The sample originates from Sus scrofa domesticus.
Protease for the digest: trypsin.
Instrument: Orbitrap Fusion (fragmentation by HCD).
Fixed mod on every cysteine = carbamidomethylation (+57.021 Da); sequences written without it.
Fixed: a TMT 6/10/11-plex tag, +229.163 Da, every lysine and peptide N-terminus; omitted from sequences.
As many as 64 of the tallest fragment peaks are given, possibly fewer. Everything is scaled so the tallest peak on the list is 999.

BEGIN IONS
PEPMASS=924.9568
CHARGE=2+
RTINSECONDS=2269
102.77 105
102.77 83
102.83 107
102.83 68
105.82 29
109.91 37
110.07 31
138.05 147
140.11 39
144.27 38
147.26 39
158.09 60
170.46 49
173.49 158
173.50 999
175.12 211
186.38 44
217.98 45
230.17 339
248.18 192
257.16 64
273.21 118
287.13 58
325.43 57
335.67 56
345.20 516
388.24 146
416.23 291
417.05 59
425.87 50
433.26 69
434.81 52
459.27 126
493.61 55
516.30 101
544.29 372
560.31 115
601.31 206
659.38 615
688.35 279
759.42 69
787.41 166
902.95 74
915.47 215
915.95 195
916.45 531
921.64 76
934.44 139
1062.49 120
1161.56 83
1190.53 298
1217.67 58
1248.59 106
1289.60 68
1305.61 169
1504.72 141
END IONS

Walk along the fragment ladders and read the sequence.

The 2+ precursor at m/z 924.9568 corresponds to a neutral mass of 1847.899 Da.

Starting from water plus a proton (19.018), the y series reads from the C-terminus:
y1 175.12: +156.10 = R
y? 459.27: +284.15 = maybe Q + R; order not shown
y? 560.31: +101.04 = T
y? 659.38: +99.07 = V
y? 934.44: +275.06 = maybe C(+57.02) + D; order not shown
y? 1062.49: +128.05 = Q
y? 1161.56: +99.07 = V
y? 1248.59: +87.03 = S
y? 1305.61: +57.02 = G
y? 1504.72: +199.11 = maybe A + Q; order not shown
Taking the last y ion from MH+ leaves 344.19 = D with the terminal +229.16

b-ion ladder, read starting at the N-terminus, from a single proton (1.007):
b1 345.20: +344.19 = D with the terminal +229.16
b2 416.23: +71.03 = A
b3 544.29: +128.06 = Q
b4 601.31: +57.02 = G
b5 688.35: +87.04 = S
b6 787.41: +99.06 = V
b7 915.47: +128.06 = Q
b9 1190.53: +275.06 = maybe C(+57.02) + D; order not shown
b10 1289.60: +99.07 = V

Combined: DAQGSVQ[275.06]VT[284.15]R. These steps give only the mass of each gap.

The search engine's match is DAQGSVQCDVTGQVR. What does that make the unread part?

275.06: C(+57.02)D, 275.058 by calculation
284.15: GQV, 284.148 by calculation
Peptide mass: 1847.900 Da (calculated).

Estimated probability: 99%
Interpreted peaks:
- 158.09: y1-NH3
- 175.12: y1
- 230.17: intact tag
- 257.16: y2-NH3
- 287.13: TGQ internal
- 345.20: b1
- 388.24: a2
- 416.23: b2
- 459.27: y4
- 516.30: a3
- 544.29: b3
- 560.31: y5
- 601.31: b4
- 659.38: y6
- 688.35: b5
- 759.42: a6
- 787.41: b6
- 915.47: b7
- 915.95: prec-H2O^2
- 916.45: prec-NH3^2
- 934.44: y8
- 1062.49: y9
- 1161.56: y10
- 1190.53: b9
- 1248.59: y11
- 1289.60: b10
- 1305.61: y12
- 1504.72: y14